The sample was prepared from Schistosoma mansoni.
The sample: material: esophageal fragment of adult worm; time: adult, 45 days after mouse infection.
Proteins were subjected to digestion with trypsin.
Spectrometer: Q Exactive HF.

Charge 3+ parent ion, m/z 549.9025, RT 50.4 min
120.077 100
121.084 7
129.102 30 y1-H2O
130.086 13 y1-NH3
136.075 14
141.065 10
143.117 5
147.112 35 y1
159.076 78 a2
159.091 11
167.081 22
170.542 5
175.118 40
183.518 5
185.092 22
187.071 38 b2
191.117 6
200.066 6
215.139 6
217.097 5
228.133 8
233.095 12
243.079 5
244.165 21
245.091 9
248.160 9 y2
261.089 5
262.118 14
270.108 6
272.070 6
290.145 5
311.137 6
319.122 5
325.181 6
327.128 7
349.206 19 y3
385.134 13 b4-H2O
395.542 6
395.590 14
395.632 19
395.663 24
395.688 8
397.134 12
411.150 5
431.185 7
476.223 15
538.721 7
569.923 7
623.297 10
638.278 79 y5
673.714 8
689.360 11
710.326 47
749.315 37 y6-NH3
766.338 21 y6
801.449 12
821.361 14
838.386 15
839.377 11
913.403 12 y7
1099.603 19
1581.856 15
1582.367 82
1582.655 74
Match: DAESAFNFQC[Carbamidomethyl]ETTK (prob. 99%)
Modifications: carbamidomethylation on C10; Formula: C69H102N18O27S; Theoretical neutral mass: 1646.6883 Da; Mass error: -1.6 ppm; Matched intensity: 32%; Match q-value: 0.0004; Order taken from the database: D1-A2, E3-N7, C10-E11